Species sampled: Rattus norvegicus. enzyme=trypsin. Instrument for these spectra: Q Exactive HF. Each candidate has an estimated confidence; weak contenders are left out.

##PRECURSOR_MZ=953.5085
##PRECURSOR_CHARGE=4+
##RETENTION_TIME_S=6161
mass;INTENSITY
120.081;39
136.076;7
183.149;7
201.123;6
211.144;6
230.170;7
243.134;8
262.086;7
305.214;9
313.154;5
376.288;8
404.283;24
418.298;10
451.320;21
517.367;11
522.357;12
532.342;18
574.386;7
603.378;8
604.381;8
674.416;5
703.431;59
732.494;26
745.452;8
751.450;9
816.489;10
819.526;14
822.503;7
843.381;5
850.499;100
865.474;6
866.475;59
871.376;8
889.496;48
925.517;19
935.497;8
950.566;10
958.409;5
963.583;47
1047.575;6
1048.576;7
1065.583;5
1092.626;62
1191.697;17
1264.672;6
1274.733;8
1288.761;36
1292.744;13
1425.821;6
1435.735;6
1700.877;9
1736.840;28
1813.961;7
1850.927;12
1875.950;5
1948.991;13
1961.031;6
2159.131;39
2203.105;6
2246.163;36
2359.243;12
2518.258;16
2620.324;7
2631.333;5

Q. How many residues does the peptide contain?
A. The peptide is 28 residues long.

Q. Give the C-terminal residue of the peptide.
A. Lysine, symbol K.

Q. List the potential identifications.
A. (tmtpro)-LVGEFLEVTC(cam)ISPTFIC(cam)DHPQIMSPLAK(tmtpro), probability 0.99

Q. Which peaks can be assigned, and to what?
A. 451.320 -> y1 | 522.357 -> y2 | 732.494 -> y4 | 819.526 -> y5 | 950.566 -> y6 | 1288.761 -> y9 | 1425.821 -> y10 | 1700.877 -> y12 | 1813.961 -> y13 | 1961.031 -> y14 | 2159.131 -> y16 | 2246.163 -> y17 | 2359.243 -> y18 | 418.298 -> b1 | 517.367 -> b2 | 574.386 -> b3 | 703.431 -> b4 | 850.499 -> b5 | 963.583 -> b6 | 1092.626 -> b7 | 1191.697 -> b8 | 1292.744 -> b9 | 2620.324 -> b20 | 1274.733 -> b9-H2O | 822.503 -> a5 | 183.149 -> int PL-CO | 201.123 -> int VT | 211.144 -> int PL | 243.134 -> int LE | 262.086 -> int TC(cam) | 120.081 -> F immonium | 305.214 -> cleaved tag